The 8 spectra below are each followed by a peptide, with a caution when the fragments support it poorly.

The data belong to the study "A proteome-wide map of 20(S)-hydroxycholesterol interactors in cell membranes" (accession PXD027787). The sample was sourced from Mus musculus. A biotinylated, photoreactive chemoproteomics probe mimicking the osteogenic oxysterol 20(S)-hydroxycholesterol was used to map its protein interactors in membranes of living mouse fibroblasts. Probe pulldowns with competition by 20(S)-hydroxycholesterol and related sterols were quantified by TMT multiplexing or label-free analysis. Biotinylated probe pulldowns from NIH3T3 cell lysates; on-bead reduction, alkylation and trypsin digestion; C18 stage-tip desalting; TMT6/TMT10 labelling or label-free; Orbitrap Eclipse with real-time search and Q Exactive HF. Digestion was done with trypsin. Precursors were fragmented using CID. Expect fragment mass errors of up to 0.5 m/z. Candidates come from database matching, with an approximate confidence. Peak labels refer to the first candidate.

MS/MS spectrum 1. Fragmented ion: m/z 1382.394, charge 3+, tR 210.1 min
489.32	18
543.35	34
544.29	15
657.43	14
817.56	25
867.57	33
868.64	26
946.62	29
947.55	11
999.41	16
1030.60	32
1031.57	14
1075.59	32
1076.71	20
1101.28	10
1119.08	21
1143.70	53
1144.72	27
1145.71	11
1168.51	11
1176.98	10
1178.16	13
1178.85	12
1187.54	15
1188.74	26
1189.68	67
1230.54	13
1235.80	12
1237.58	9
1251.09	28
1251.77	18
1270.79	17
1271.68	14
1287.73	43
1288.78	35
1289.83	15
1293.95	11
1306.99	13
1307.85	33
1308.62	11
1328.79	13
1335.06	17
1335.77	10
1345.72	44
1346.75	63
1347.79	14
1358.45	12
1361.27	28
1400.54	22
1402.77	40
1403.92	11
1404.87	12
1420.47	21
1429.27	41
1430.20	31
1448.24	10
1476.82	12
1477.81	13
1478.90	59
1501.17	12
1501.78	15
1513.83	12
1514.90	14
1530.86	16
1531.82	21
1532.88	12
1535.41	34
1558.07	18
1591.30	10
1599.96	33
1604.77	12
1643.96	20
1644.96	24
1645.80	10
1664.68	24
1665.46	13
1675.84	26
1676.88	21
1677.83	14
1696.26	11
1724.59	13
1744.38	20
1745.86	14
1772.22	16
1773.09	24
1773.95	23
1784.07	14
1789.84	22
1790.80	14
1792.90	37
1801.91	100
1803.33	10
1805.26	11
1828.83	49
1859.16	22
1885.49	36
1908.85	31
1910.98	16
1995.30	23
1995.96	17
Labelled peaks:
489.32  y2
817.56  y5
946.62  y6
1075.59  y7
1188.74  y8
1287.73  y9
1402.77  y10
1531.82  y11
1644.96  y12
1773.95  y13
1910.98  y14
1178.85  y19++
1335.06  y23++
1400.54  y24++
1501.17  y26++
1558.07  y27++
1744.38  y30++
1859.16  y32++
1908.85  y33++
543.35  b3
657.43  b4
867.57  b6
1030.60  b7
1143.70  b8
1345.72  b10
1476.82  b11
1604.77  b13
1675.84  b14
1251.09  b22++
1429.27  b25++
1478.90  b26++
1535.41  b27++
1599.96  b28++
1828.83  b32++
1513.83  y11-H2O
1270.79  y21++ or y9-NH3
544.29  b3 M+1
947.55  y6 M+1
1031.57  b7 M+1
1076.71  y7 M+1
1144.72  b8 M+1
1288.78  y9 M+1
1403.92  y10 M+1
1477.81  b11 M+1
1532.88  y11 M+1
1645.80  y12 M+1
1676.88  b14 M+1
Candidate: [+229.1629]-VVDNPIYLSDMGAALTGAESHELQ[+0.9840]DVLEETNILK[+229.1629] at M+1 - good
PTMs: a TMT 6/10/11-plex tag on the N-terminus, deamidation on Q24 and a TMT 6/10/11-plex tag on K34
Backbone bonds with an ion: 23 of 33
Precursor neutral mass: 4144.160 Da (M+1 peak)

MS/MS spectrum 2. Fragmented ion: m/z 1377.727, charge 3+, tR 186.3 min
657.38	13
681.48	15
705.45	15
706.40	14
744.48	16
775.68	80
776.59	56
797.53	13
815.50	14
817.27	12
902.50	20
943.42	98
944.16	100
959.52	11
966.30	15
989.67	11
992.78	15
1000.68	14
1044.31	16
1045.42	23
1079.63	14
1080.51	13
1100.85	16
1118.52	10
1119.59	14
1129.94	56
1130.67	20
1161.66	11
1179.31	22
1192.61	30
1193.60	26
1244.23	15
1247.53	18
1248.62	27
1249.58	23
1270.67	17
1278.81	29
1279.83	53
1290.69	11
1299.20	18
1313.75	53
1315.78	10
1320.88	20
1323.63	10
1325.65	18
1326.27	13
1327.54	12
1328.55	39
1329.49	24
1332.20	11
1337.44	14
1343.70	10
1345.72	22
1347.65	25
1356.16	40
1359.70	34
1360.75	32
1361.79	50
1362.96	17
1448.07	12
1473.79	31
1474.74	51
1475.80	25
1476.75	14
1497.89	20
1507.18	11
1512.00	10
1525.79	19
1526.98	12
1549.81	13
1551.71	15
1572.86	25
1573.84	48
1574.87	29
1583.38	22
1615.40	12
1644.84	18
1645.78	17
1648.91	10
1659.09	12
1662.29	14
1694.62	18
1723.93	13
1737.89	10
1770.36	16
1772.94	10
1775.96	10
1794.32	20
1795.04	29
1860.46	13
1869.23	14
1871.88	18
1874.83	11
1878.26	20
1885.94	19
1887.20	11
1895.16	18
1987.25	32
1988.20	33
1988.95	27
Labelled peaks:
705.45  y4
1079.63  y7
1192.61  y8
1549.81  y9
775.68  y9++
943.42  y12++
1000.68  y13++
1278.81  y19++
1328.55  y20++
657.38  b4
744.48  b5
815.50  b6
902.50  b7
989.67  b8
1118.52  b9
1247.53  b10
1473.79  b12
1572.86  b13
1772.94  b15
1871.88  b16
797.53  b6-H2O
1343.70  b11-NH3
1193.60  y8 M+1
Candidate: [+229.1629]-LAENSASSEELLVAEVGISDYGDK[+229.1629]LNMELSEK[+229.1629] at M+3 - fair / [+229.1629]-LAENSASSEELLVAEVGISDYGDK[+229.1629]LN[+0.9840]MELSEK[+229.1629] at M+2 - speculative
A deamidated peptide is hard to tell from a heavier isotope of the unmodified one.
Precursor neutral mass: 4130.159 Da (M+3 peak)

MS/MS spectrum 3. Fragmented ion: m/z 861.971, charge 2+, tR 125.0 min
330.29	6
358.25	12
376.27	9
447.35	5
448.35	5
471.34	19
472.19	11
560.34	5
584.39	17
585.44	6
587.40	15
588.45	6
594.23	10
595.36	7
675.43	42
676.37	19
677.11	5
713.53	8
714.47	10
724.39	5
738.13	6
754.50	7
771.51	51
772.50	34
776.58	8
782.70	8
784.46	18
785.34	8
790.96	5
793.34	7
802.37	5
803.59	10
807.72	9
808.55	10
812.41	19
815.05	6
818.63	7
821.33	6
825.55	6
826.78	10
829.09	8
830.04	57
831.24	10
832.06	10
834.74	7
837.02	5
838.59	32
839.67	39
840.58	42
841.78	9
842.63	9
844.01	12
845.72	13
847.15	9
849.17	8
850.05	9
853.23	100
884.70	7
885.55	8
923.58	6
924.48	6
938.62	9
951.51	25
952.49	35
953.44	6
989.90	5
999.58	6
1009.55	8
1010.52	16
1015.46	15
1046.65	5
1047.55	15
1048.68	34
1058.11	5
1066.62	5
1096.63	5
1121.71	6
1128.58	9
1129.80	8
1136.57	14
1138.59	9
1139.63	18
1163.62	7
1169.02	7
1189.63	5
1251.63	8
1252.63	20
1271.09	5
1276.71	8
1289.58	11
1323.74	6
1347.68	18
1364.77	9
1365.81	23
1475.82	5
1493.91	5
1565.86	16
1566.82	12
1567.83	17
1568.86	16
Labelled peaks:
376.27  y1
587.40  y3
771.51  y5
884.70  y6
1047.55  y7
560.34  b3
675.43  b4
838.59  b5
951.51  b6
1048.68  b7
358.25  y1-H2O
754.50  y5-NH3
923.58  a6
588.45  y3 M+1
676.37  b4 M+1
Candidate: [+229.1629]-GIC[+57.0215]DYLPSPNK[+229.1629] at M+1 - firm
PTMs: a TMT 6/10/11-plex tag on the N-terminus, carbamidomethylation on C3 and a TMT 6/10/11-plex tag on K11
Backbone bonds with an ion: 7 of 10
Precursor neutral mass: 1721.927 Da (M+1 peak)

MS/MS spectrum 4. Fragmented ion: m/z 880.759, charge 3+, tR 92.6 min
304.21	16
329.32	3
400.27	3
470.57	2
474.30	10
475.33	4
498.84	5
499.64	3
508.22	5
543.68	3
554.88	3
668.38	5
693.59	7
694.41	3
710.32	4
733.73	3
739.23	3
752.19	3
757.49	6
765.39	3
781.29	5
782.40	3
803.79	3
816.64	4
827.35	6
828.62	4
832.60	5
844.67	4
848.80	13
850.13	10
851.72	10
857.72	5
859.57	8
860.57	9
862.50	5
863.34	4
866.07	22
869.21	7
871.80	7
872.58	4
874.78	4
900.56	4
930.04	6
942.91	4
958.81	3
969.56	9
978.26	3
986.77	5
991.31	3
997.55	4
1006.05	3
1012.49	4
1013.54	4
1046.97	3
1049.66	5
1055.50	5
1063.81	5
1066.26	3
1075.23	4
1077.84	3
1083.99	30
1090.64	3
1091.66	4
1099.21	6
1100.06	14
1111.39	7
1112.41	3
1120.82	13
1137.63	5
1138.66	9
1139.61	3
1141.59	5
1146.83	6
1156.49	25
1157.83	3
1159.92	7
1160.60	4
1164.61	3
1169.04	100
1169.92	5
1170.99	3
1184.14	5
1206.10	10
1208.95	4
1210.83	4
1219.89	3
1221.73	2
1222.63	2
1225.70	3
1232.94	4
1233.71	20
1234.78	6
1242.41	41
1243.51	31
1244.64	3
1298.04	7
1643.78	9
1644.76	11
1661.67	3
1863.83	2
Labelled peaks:
304.21  y2
930.04  y13++
1083.99  y16++
474.30  b2
668.38  b4
1643.78  b12
1863.83  b14
1169.04  b16++
1221.73  y8-H2O
1222.63  y8-NH3
475.33  b2 M+1
Candidate: [+229.1629]-EDGHLWC[+57.0215]ATTQDYGK[+229.1629]DER at M+1 - good / [+229.1629]-EDGHLWC[+57.0215]ATTQ[+0.9840]DYGK[+229.1629]DER - speculative
A deamidated peptide is hard to tell from a heavier isotope of the unmodified one.
PTMs: a TMT 6/10/11-plex tag on the N-terminus, carbamidomethylation on C7 and a TMT 6/10/11-plex tag on K15
Backbone bonds with an ion: 6 of 17
Precursor neutral mass: 2639.255 Da (M+1 peak)

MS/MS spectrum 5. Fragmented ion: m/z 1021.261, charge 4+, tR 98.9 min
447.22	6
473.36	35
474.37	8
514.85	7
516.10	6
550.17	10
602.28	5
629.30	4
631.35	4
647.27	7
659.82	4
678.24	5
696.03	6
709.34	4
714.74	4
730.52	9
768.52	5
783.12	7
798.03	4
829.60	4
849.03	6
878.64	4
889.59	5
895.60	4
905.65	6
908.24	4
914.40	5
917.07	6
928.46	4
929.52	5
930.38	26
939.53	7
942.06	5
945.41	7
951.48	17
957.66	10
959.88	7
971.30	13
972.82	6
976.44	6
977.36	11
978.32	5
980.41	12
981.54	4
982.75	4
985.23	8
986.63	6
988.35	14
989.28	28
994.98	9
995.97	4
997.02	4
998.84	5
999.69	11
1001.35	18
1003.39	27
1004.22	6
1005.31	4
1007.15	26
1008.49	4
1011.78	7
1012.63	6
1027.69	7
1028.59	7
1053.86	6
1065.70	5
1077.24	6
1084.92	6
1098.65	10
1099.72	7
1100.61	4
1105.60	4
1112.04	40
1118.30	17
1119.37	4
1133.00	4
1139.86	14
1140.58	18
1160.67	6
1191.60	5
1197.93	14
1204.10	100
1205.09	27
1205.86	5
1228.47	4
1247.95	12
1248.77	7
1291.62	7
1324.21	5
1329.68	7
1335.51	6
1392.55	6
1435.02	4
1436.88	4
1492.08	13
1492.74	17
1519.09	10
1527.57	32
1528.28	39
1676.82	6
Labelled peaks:
473.36  y2
602.28  y3
730.52  y4
930.38  y6
1098.65  y8
550.17  y8++
1077.24  b7
1139.86  b15++
1204.10  b16++
1247.95  b17++
1435.02  b22++
1492.08  b23++
1527.57  b24++
474.37  y2 M+1
1099.72  y8 M+1
Candidate: [+229.1629]-SEMENQEQIEESK[+229.1629]EQESSSGGSLAPTVQEPK[+229.1629] at M+2 - good
PTMs: a TMT 6/10/11-plex tag on the N-terminus, a TMT 6/10/11-plex tag on K13 and a TMT 6/10/11-plex tag on K31
Backbone bonds with an ion: 11 of 30
Precursor neutral mass: 4081.015 Da (M+2 peak)

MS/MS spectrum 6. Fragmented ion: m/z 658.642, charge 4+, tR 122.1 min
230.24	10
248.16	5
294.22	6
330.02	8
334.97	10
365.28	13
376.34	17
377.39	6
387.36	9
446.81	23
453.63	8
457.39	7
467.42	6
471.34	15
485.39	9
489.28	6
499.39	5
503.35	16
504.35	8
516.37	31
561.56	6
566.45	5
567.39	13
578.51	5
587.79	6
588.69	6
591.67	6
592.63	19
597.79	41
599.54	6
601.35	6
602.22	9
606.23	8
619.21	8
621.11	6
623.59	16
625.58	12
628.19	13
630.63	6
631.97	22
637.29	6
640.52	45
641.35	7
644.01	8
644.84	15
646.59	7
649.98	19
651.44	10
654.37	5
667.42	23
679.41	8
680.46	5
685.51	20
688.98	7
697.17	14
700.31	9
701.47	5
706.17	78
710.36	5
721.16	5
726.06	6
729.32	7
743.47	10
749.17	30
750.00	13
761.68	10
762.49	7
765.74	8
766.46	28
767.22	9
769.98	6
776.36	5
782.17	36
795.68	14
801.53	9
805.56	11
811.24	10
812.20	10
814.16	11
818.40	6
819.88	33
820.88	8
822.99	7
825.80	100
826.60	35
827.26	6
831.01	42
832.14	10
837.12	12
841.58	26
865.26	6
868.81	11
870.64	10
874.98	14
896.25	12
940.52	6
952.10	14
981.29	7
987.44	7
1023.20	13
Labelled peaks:
387.36  y3
516.37  y4
841.58  y7
685.51  y10++
814.16  y12++
870.64  y13++
952.10  y14++
1023.20  y16++
330.02  b2++
365.28  b3++
446.81  b4++
503.35  b5++
567.39  b6++
631.97  b7++
688.98  b8++
896.25  b10++
597.79  b10+++
706.17  b13+++
782.17  b15+++
819.88  b16+++
640.52  b2-H2O
Candidate: [+229.1629]-K[+229.1629]AAYLQENGK[+229.1629]PLDEVLR - firm
PTMs: a TMT 6/10/11-plex tag on the N-terminus, a TMT 6/10/11-plex tag on K1 and a TMT 6/10/11-plex tag on K10
Backbone bonds with an ion: 13 of 16
Precursor neutral mass: 2630.539 Da
Termini: one end was not made by the enzyme

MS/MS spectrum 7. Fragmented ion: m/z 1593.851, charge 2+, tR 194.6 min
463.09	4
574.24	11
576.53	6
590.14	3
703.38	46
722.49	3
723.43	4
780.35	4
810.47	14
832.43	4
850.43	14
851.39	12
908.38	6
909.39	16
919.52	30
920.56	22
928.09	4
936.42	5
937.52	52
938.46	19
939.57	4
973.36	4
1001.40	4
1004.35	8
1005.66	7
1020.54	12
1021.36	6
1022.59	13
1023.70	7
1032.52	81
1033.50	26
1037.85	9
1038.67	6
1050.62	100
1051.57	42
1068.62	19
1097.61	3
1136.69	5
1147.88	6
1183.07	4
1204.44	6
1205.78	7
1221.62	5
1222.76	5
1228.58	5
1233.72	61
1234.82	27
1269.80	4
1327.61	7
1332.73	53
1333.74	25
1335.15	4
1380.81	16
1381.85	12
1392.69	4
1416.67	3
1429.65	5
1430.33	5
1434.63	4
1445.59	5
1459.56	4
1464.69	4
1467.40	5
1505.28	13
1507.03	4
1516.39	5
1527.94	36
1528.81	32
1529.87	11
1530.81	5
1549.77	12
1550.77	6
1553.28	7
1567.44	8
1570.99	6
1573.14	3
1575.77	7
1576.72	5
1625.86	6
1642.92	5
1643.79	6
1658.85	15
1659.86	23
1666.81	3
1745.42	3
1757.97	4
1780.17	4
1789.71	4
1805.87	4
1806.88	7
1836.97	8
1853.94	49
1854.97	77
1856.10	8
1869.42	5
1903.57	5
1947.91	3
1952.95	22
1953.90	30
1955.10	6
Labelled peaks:
576.53  y3
723.43  y4
810.47  y5
1136.69  y8
1233.72  y9
1380.81  y10
1527.94  y11
1642.92  y12
1853.94  y14
1068.62  y17++
574.24  b4
703.38  b5
850.43  b6
937.52  b7
1050.62  b8
1332.73  b11
1429.65  b12
1658.85  b14
1805.87  b15
1952.95  b16
1625.86  y12-NH3
1836.97  y14-NH3
832.43  b6-H2O
919.52  b7-H2O
1032.52  b8-H2O
1022.59  a8
909.39  a7 or y6
920.56  b7-H2O M+1
938.46  b7 M+1
1033.50  b8-H2O M+1
1051.57  b8 M+1
1234.82  y9 M+1
1333.74  b11 M+1
1381.85  y10 M+1
1528.81  y11 M+1
1643.79  y12 M+1
1953.90  b16 M+1
Candidate: [+229.1629]-SGSLEFSIPGQPNDFFPVQVSFISK[+229.1629] at M+1 - firm
PTMs: a TMT 6/10/11-plex tag on the N-terminus and a TMT 6/10/11-plex tag on K25
Backbone bonds with an ion: 15 of 24
Precursor neutral mass: 3185.687 Da (M+1 peak)

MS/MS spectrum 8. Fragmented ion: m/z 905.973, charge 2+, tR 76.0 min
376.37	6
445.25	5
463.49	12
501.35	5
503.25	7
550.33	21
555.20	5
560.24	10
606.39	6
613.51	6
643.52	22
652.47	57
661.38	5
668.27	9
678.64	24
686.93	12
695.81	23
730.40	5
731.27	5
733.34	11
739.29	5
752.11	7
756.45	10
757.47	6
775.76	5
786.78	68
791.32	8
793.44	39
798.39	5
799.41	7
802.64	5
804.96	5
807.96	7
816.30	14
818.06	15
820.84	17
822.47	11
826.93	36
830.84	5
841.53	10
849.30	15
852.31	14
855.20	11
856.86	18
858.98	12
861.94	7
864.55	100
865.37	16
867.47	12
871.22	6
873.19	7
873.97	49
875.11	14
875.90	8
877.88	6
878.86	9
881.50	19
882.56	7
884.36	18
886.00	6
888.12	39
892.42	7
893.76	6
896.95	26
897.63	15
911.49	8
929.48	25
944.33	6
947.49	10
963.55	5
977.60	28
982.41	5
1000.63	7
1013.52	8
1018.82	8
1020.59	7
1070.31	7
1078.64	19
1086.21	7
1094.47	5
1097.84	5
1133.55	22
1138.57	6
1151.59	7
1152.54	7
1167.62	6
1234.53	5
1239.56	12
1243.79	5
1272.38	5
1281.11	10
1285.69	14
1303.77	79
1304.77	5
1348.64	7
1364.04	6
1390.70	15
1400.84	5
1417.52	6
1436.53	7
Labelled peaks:
376.37  y1
463.49  y2
550.33  y3
793.44  y5
864.55  y6
977.60  y7
1078.64  y8
1303.77  y10
652.47  y10++
1390.70  y11
733.34  b7
947.49  b9
1133.55  b11
1348.64  b13
445.25  y2-H2O
661.38  y4-NH3
643.52  y10-H2O++
929.48  b9-H2O
1000.63  b10-H2O
896.95  parent-H2O++
865.37  y6 M+1
1304.77  y10 M+1
Candidate: IGYSSPQTLADQSSK[+229.1629] - firm
PTMs: a TMT 6/10/11-plex tag on K15
Backbone bonds with an ion: 10 of 14
Precursor neutral mass: 1809.931 Da